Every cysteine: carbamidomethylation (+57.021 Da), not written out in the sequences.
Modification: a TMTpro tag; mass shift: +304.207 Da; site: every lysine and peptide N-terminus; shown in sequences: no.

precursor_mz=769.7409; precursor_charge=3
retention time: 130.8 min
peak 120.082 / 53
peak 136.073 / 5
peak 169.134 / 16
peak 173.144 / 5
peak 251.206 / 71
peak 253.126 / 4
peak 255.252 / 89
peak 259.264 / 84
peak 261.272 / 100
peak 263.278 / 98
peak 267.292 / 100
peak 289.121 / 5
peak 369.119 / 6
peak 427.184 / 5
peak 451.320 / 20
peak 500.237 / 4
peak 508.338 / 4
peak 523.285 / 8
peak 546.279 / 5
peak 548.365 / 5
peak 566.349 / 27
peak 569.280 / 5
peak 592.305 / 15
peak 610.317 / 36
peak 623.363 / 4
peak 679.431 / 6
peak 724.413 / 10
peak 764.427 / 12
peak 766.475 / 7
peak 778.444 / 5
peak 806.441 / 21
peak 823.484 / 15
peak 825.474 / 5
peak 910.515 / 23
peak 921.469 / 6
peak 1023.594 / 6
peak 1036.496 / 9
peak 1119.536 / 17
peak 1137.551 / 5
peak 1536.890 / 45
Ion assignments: 451.320 y1 +K, 566.349 y2 +D, 679.431 y3 +L, 823.484 y5 +GS, 910.515 y6 +S, 1023.594 y7 +I, 523.285 b2 +SM, 610.317 b3 +S, 806.441 b5 +PV, 921.469 b6 +D, 1036.496 b7 +D, 1137.551 b8 +T, 592.305 b3-H2O, 1119.536 b8-H2O, 778.444 a5, 427.184 int PVDD, 120.082 immonium F
Proposed sequence: SMSPVDDTFISGSLDK
How sure: 99%
Competing matches: none
Modified residues: only the fixed ones
Chemical formula: C88[13C]14H165N19[15N]4O34S
Monoisotopic mass: 2306.1961 Da
Precursor error: +2.1 ppm
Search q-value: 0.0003
Observed mass: 2306.201 Da
Residues whose order the peaks leave open: S1-M2, P4-V5, G12-S13

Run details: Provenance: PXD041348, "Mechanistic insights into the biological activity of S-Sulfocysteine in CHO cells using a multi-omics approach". The sample originates from Cricetulus griseus. Conditions of this sample: run type: fraction series; strain: CHO-K1 GS; material: cells; extract: tryptic peptides, high pH reversed-phase fraction; fraction: fraction 3. Cleavage enzyme: trypsin. Which instrument? timsTOF Pro.